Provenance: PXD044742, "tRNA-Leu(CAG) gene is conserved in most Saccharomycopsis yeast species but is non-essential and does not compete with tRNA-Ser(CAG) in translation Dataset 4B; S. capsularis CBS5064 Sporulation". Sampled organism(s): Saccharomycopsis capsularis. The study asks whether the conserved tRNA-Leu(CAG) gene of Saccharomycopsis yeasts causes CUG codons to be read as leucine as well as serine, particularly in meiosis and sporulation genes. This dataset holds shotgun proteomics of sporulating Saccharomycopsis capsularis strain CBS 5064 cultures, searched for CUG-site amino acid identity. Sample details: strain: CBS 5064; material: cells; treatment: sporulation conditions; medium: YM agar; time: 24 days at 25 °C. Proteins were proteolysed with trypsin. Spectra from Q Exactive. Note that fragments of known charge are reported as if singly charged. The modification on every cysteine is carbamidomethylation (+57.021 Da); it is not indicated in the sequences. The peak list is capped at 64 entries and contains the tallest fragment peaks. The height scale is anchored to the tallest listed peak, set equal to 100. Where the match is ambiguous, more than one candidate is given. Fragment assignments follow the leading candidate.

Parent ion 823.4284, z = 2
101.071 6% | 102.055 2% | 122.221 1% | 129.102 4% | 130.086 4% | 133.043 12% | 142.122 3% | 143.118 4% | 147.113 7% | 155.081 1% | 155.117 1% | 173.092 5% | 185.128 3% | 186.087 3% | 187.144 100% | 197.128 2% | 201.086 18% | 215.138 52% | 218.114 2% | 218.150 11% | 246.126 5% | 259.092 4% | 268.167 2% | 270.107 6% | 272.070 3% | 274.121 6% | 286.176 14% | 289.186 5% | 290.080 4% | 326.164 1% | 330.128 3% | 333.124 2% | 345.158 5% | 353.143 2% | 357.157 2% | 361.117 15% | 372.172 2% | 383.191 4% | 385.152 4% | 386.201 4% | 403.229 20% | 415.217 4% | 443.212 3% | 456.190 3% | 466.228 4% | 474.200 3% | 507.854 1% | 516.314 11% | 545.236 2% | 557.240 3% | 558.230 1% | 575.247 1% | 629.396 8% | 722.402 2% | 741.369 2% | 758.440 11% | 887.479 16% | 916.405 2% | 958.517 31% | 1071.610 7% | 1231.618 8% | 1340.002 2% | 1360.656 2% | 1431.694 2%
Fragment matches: 102.06 = E immonium | 129.10 = y1-H2O+ | 130.09 = y1-NH3+ | 133.04 = C(cam) immonium | 147.11 = y1+ | 173.09 = int. AE-CO | 185.13 = int. IA | 186.09 = int. NA | 187.14 = a2+ | 197.13 = b2-H2O+ | 201.09 = int. AE | 215.14 = b2+ | 218.15 = y2+ | 246.13 = int. CL-CO | 259.09 = int. EE | 268.17 = b3-H2O+ | 272.07 = int. EC-H2O | 274.12 = int. CL | 286.18 = b3+ | 289.19 = y3+ | 290.08 = int. EC | 330.13 = int. AEE | 345.16 = int. CLA | 361.12 = int. AEC | 372.17 = int. EEL | 386.20 = y4-NH3+ | 403.23 = y4+ | 415.22 = b4+ | 443.21 = int. LAEE | 474.20 = int. IAEC | 516.31 = y5+ | 557.24 = b5-H2O+ | 575.25 = b5+ | 629.40 = y6+ | 758.44 = y7+ | 887.48 = y8+ | 958.52 = y9+ | 1071.61 = y10+ | 1231.62 = y11+
Leading candidate: TIAECLAEELINAAK 0.99
Theoretical neutral mass: 1644.8393 Da | Precursor mass error: +1.8 ppm | Explained intensity: 87% | Bonds covered: 13 of 14 | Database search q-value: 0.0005 | Measured neutral mass: 1644.842 Da